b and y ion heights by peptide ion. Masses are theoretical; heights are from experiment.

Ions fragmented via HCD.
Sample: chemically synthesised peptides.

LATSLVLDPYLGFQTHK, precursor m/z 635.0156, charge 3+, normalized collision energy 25
(147.1128, 57) = y1
(185.1284, 794) = b2
(286.1761, 223) = b3
(330.6768, 18) = y5 2+
(359.1876, 37) = y6 2+
(373.2082, 95) = b4
(385.2194, 47) = y3
(415.7296, 77) = y7 2+
(486.2922, 124) = b5
(497.2613, 21) = y8 2+
(513.2780, 57) = y4
(545.7877, 851) = y9 2+
(585.3607, 89) = b6
(603.3011, 401) = y10 2+
(659.8431, 729) = y11 2+
(660.3464, 599) = y5
(698.4447, 18) = b7
(709.3774, 999) = y12 2+
(717.3679, 474) = y6
(765.9194, 478) = y13 2+
(809.4354, 478) = y14 2+
(813.4716, 33) = b8
(830.4519, 184) = y7
(859.9592, 873) = y15 2+
(895.4778, 242) = y16 2+
(910.5244, 14) = b9
(993.5153, 35) = y8
(1073.5878, 25) = b10
(1090.5680, 405) = y9
(1205.5950, 167) = y10
(1318.6790, 104) = y11
(1417.7474, 20) = y12

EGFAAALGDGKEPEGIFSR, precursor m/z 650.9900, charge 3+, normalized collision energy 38
(175.1190, 167) = y1
(187.0713, 177) = b2
(262.1510, 51) = y2
(334.1397, 307) = b3
(403.2138, 56) = y7 2+
(405.1768, 20) = b4
(409.2194, 147) = y3
(522.3035, 72) = y4
(560.2933, 43) = y10 2+
(579.3250, 248) = y5
(646.3175, 94) = y12 2+
(702.8595, 84) = y13 2+
(708.3675, 75) = y6
(738.3781, 79) = y14 2+
(773.8966, 65) = y15 2+
(805.4203, 999) = y7
(809.4152, 56) = y16 2+
(934.4629, 307) = y8
(1062.5579, 28) = y9
(1119.5793, 114) = y10
(1234.6062, 27) = y11
(1291.6277, 96) = y12
(1404.7118, 22) = y13

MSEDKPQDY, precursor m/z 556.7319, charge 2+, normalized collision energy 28
(182.0812, 184) = y1
(219.0798, 262) = b2
(297.1081, 139) = y2
(348.1224, 23) = b3
(463.1493, 45) = b4
(466.1949, 73) = b8 2+
(491.2116, 36) = y8 2+
(522.2195, 300) = y4
(591.2443, 31) = b5
(650.3144, 82) = y5
(688.2971, 11) = b6
(765.3414, 286) = y6
(816.3557, 99) = b7
(894.3840, 512) = y7
(931.3826, 109) = b8
(981.4160, 999) = y8

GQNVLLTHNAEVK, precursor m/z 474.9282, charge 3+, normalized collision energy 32
(147.1128, 415) = y1
(186.0873, 999) = b2
(246.1812, 653) = y2
(300.1302, 213) = b3
(349.1850, 342) = y6 2+
(375.2238, 44) = y3
(399.1987, 56) = b4
(399.7089, 539) = y7 2+
(446.2609, 128) = y4
(456.2509, 550) = y8 2+
(512.7929, 633) = y9 2+
(560.3038, 401) = y5
(562.3271, 155) = y10 2+
(619.3486, 165) = y11 2+
(697.3628, 480) = y6
(798.4105, 825) = y7
(863.4734, 28) = b8
(911.4945, 528) = y8
(977.5163, 14) = b9
(1024.5786, 379) = y9

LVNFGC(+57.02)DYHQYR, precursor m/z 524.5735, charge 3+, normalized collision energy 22
(175.1190, 5) = y1
(213.1598, 130) = b2
(302.1535, 2) = y4 2+
(327.2027, 32) = b3
(338.1823, 8) = y2
(383.6852, 21) = y5 2+
(441.1987, 5) = y6 2+
(466.2408, 13) = y3
(474.2711, 7) = b4
(521.2140, 13) = y7 2+
(549.7247, 157) = y8 2+
(603.2997, 14) = y4
(623.2589, 160) = y9 2+
(680.2804, 999) = y10 2+
(691.3232, 1) = b6
(729.8146, 125) = y11 2+
(766.3631, 11) = y5
(806.3502, 2) = b7
(881.3900, 8) = y6
(1041.4207, 6) = y7
(1098.4421, 25) = y8
(1245.5106, 2) = y9

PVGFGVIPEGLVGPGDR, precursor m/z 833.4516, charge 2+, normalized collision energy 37
(175.1190, 235) = y1
(197.1284, 212) = b2
(254.1499, 309) = b3
(401.2183, 63) = b4
(444.2201, 57) = y4
(458.2398, 161) = b5
(498.7591, 20) = y10 2+
(501.2416, 133) = y5
(557.3082, 165) = b6
(600.3100, 54) = y6
(670.3923, 22) = b7
(713.3940, 21) = y7
(770.4155, 208) = y8
(899.4581, 32) = y9
(996.5109, 999) = y10
(1109.5950, 258) = y11
(1208.6633, 45) = y12
(1265.6848, 183) = y13
(1412.7533, 53) = y14
(1469.7747, 184) = y15
(1568.8431, 21) = y16

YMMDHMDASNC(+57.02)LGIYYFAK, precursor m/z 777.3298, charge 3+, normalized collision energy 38
(147.1128, 559) = y1
(183.1128, 68) = y3 2+
(218.1499, 818) = y2
(295.1111, 280) = b2
(365.2183, 979) = y3
(528.2817, 603) = y4
(541.1785, 44) = b4
(678.2374, 311) = b5
(678.7274, 59) = b11 2+
(691.3450, 649) = y5
(804.4291, 151) = y6
(809.2779, 240) = b6
(861.4505, 999) = y7
(924.3049, 479) = b7
(974.5346, 271) = y8
(995.3420, 363) = b8
(1082.3740, 175) = b9
(1134.5652, 53) = y9
(1196.4169, 203) = b10

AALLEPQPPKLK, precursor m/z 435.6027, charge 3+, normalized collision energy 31
(143.0815, 151) = b2
(147.1128, 110) = y1
(256.1656, 125) = b3
(260.1969, 58) = y2
(291.7023, 37) = y5 2+
(369.2496, 15) = b4
(388.2918, 30) = y3
(404.2580, 379) = y7 2+
(468.7793, 22) = y8 2+
(485.3446, 88) = y4
(498.2922, 22) = b5
(525.3213, 16) = y9 2+
(581.8633, 10) = y10 2+
(582.3973, 999) = y5
(710.4559, 14) = y6
(807.5087, 231) = y7
(936.5513, 28) = y8
(1049.6354, 7) = y9

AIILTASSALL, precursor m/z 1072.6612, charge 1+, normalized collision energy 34
(185.1284, 468) = b2
(245.1860, 39) = y2
(298.2125, 999) = b3
(316.2231, 12) = y3
(411.2966, 254) = b4
(512.3442, 218) = b5
(583.3813, 132) = b6
(670.4134, 83) = b7
(757.4454, 26) = b8
(828.4825, 19) = b9

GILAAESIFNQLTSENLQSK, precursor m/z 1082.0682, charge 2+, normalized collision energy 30
(147.1128, 69) = y1
(234.1448, 355) = y2
(284.1969, 59) = b3
(355.2340, 63) = b4
(362.2034, 357) = y3
(426.2711, 41) = b5
(475.2875, 224) = y4
(555.3137, 32) = b6
(589.3304, 463) = y5
(642.3457, 926) = b7
(718.3730, 236) = y6
(755.4298, 372) = b8
(805.4050, 584) = y7
(869.4363, 32) = y15 2+
(902.4982, 141) = b9
(906.4527, 860) = y8
(1019.5367, 501) = y9
(1144.5997, 142) = b11
(1147.5953, 261) = y10
(1257.6837, 83) = b12
(1261.6383, 621) = y11
(1408.7067, 999) = y12
(1521.7908, 390) = y13

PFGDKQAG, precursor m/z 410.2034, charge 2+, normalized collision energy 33
(147.0764, 498) = y2
(245.1284, 843) = b2
(273.1396, 50) = b5 2+
(275.1350, 348) = y3
(302.1499, 393) = b3
(403.2299, 412) = y4
(417.1768, 999) = b4
(518.2569, 68) = y5
(545.2719, 292) = b5
(575.2784, 393) = y6
(722.3468, 285) = y7

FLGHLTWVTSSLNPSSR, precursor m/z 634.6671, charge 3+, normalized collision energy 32
(175.1190, 60) = y1
(223.6215, 124) = y4 2+
(261.1598, 41) = b2
(262.1510, 31) = y2
(280.6430, 27) = y5 2+
(318.1812, 6) = b3
(337.1850, 8) = y6 2+
(349.1830, 65) = y3
(424.2170, 9) = y8 2+
(428.2292, 106) = b7 2+
(446.2358, 999) = y4
(455.2401, 80) = b4
(474.7409, 11) = y9 2+
(477.7634, 50) = b8 2+
(524.2751, 5) = y10 2+
(528.2873, 100) = b9 2+
(560.2787, 792) = y5
(568.3242, 107) = b5
(571.8033, 6) = b10 2+
(669.3719, 136) = b6
(673.3628, 317) = y6
(760.3948, 337) = y7
(777.4092, 20) = b14 2+
(821.4208, 7) = y15 2+
(847.4268, 422) = y8
(855.4512, 277) = b7
(864.4412, 4) = b16 2+
(948.4745, 392) = y9
(954.5196, 203) = b8
(1047.5430, 16) = y10
(1055.5673, 25) = b9
(1142.5994, 8) = b10
(1229.6313, 12) = b11

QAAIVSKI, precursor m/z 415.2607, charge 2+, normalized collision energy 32
(132.1019, 266) = y1
(200.1030, 231) = b2
(260.1969, 927) = y2
(271.1401, 147) = b3
(280.1943, 85) = y5 2+
(347.2289, 908) = y3
(349.7134, 407) = b7 2+
(384.2242, 59) = b4
(446.2973, 999) = y4
(559.3813, 182) = y5
(630.4185, 189) = y6
(698.4196, 104) = b7
(701.4556, 85) = y7